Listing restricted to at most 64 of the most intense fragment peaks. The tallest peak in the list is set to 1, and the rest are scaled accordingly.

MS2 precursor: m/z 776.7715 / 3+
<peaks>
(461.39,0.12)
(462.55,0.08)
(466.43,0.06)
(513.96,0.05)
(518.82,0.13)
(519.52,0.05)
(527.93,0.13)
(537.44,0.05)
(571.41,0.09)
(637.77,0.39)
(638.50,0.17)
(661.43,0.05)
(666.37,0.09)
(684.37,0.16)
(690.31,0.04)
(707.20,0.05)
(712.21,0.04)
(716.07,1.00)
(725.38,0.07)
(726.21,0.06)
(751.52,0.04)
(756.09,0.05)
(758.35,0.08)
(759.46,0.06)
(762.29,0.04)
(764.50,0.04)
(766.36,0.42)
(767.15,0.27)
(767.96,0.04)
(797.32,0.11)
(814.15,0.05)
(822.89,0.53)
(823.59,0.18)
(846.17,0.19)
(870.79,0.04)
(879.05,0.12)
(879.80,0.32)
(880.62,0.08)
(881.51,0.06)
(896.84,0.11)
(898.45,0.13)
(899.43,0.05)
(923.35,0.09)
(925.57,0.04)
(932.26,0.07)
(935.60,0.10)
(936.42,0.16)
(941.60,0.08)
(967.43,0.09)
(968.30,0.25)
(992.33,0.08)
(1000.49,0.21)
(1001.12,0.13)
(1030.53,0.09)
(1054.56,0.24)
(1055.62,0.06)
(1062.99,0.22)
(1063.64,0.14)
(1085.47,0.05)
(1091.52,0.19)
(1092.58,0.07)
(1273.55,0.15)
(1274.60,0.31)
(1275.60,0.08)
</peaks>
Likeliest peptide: ASGIELIITRPLGGAQLTAN[Deamidated]FGK
Conf.: 90%
Molecular formula: C104H174N28O32; Calculated monoisotopic mass: 2327.2849 Da; Share of listed intensity explained: 59%; Bonds covered: 13 of 22; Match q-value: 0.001; Observed mass: 2327.293 Da
Peak annotations:
* 716.07 = y14 2+
* 822.89 = y16 2+
* 766.36 = y15 2+
* 637.77 = y13 2+
* 879.80 = y17 2+
* 1274.60 = y13
* 1054.56 = b10
* 1062.99 = b21 2+
* 1000.49 = y19 2+
* 1091.52 = b22 2+
* 846.17 = b17 2+
* 684.37 = b7
* 936.42 = y18 2+
* 527.93 = b10 2+
* 898.45 = b9
* 797.32 = b8
* 896.84 = b18 2+
* 666.37 = b7-H2O
* 1275.60 = y13 iso1
* 725.38 = b15 2+
* 1055.62 = b10 iso1
* 1085.47 = y21 2+
* 899.43 = b9 iso1

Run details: Species listed for the study: Bathymodiolus thermophilus and Bathymodiolus azoricus. The protein sample was treated with trypsin for digestion. Expect fragment mass errors of up to 0.5 m/z.